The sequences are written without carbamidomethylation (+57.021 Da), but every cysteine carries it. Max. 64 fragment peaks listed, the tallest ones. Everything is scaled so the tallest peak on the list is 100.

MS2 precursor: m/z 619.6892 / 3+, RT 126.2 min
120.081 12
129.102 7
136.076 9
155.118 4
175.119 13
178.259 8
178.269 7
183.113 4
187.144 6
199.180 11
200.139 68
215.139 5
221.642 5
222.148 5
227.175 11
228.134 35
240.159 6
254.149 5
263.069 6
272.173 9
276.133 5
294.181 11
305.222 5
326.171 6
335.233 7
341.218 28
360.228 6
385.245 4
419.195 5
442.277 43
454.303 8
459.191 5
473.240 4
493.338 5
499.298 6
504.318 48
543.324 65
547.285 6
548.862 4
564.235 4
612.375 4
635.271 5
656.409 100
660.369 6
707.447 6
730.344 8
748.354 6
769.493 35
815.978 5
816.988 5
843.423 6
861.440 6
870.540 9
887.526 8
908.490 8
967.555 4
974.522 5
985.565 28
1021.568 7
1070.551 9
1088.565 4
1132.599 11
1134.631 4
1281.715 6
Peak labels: y1 at 175.119, y4 at 442.277, y4(2+) at 221.642, y5 at 543.324, y6 at 656.409, y7 at 769.493, y8 at 870.540, y9 at 985.565, y10 at 1132.599, b2 at 228.134, b3 at 341.218, b4 at 454.303, b6 at 612.375, b10 at 1088.565, y9-H2O at 967.555, b7-H2O at 707.447, b10-H2O at 1070.551, a2 at 200.139, int. TL-CO at 187.144, int. IL-CO at 199.180, int. TL at 215.139, int. IL at 227.175, int. M(+15.99)D at 263.069, int. LIAS at 385.245, int. ASLM(+15.99) at 419.195
Top candidate: NILIASLM(+15.99)DTLITPAVR
Estimated confidence: near certain, 99%
PTMs: oxidation on M8
Formula: C82H145N21O25S
Matched intensity: 65%
Source protein: Condensin complex subunit 3 (YCG1, Q06680)
Protein positions: 596-612
Specificity: one end was not made by the enzyme

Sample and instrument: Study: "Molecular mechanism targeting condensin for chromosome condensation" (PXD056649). Sample origin: Saccharomyces cerevisiae. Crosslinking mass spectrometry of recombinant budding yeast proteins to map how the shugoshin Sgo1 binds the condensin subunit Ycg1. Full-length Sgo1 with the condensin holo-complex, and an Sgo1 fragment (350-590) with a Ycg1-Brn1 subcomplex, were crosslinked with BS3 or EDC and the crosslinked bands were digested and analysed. Conditions of this sample: material: recombinant full-length Sgo1 with condensin holo-complex; treatment: BS3 crosslinking; extract: gel band, GluC then trypsin digest. The digestion used trypsin. Spectrometer: Orbitrap Fusion Lumos.